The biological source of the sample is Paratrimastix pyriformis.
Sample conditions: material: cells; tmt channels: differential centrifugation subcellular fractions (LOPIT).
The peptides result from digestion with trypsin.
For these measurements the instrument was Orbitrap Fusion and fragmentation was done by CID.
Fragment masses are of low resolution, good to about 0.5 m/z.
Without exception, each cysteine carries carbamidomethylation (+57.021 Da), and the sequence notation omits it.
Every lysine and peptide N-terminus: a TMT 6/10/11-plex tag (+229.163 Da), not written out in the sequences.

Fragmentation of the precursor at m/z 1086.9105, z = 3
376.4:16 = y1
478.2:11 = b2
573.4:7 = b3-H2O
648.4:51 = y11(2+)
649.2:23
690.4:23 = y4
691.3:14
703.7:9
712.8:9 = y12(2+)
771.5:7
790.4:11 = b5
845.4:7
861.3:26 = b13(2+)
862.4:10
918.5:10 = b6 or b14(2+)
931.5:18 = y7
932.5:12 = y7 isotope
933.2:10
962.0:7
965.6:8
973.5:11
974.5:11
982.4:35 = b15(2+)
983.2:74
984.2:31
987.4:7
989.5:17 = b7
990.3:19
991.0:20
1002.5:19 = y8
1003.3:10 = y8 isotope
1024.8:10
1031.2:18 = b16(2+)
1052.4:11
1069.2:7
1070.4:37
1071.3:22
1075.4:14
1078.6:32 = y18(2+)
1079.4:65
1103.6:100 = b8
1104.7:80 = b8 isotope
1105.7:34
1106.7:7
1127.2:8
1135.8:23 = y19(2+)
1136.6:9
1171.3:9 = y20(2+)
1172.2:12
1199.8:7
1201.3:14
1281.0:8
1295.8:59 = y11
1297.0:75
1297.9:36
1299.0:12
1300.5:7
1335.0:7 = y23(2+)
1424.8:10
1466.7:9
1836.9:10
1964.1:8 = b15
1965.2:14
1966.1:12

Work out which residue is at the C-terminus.
The residue is lysine (K).

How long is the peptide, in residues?
The peptide has 26 residues.

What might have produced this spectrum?
1. TFLAQQANPPCTYNQPPVAGAIGWAK | firm, 99%